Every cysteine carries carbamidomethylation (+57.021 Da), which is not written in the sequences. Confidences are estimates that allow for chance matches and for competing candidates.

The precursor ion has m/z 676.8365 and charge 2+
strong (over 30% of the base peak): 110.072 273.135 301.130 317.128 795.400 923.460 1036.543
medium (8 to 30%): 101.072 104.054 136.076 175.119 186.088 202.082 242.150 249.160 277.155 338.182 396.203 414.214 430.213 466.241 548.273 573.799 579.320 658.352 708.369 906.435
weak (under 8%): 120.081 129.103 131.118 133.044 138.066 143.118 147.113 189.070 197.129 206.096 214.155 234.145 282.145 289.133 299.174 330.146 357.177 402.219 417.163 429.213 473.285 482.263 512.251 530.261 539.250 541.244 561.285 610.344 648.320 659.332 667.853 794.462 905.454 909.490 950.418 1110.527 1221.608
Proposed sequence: MGQLQSELQYR
Est. probability: 0.99
Chemical formula: C57H93N17O19S
Precursor error: +2.2 ppm
Intensity explained: 43%
From protein: Nebulin-related-anchoring protein (NRAP, Q86VF7)
Protein positions: 1337-1347
Protein's organism: Homo sapiens
Neutral mass: 1351.658 Da
Peaks accounted for:
* 795.400 = y6
* 923.460 = y7
* 317.128 = b3
* 1036.543 = y8
* 101.072 = immonium Q
* 579.320 = y4
* 708.369 = y5
* 175.119 = y1
* 104.054 = immonium M
* 906.435 = y7-NH3
* 573.799 = y9-H2O²⁺
* 338.182 = y2
* 430.213 = b4
* 466.241 = y3
* 136.076 = immonium Y
* 905.454 = y7-H2O
* 402.219 = a4
* 299.174 = internal-GQL
* 189.070 = b2
* 289.133 = a3
* 541.244 = b5-NH3

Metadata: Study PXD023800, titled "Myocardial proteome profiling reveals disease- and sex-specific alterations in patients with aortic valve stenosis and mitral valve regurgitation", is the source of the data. The sample was taken from Homo sapiens. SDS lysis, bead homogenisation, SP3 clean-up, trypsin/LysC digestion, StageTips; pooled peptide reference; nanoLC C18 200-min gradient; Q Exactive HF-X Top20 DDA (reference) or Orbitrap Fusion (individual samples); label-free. The enzyme used for digestion was trypsin. The fragments were produced by HCD.